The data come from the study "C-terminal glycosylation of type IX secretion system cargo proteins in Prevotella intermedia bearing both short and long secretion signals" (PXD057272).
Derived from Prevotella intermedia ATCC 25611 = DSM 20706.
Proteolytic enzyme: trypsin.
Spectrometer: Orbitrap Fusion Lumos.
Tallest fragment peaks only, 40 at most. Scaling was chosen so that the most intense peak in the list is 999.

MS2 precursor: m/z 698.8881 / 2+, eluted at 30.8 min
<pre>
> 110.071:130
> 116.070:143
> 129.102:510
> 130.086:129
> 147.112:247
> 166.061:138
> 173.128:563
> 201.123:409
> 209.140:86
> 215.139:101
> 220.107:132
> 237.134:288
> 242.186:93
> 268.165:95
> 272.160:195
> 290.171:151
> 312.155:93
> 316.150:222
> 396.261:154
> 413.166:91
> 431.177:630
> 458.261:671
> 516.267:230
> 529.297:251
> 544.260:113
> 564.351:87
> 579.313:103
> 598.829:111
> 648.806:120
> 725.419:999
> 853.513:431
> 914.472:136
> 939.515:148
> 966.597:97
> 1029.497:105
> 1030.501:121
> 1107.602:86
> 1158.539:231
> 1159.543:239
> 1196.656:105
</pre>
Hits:
#1 SLDDIKPVAPAE(+14.02)K (90%)
Elemental formula: C62H105N15O21
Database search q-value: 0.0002
Precursor neutral mass: 1395.762 Da
Residues whose order the peaks leave open: S1-L2, P7-V8, P10-A11
Fragment annotation:
129.102,y1-18
130.086,y1-17
147.112,y1
173.128,a2
201.123,b2
242.186,int(IK)
268.165,int(PVA)
272.160,y2-18
290.171,y2
312.155,int(PAE(+14.02))
316.150,b3
396.261,int(KPVA)
413.166,b4-18
431.177,b4
458.261,y4
516.267,a5
529.297,y5
544.260,b5
579.313,int(PVAPAE(+14.02))
598.829,y11(2+)
725.419,y7
853.513,y8
939.515,b9
966.597,y9
1107.602,b11
1196.656,y11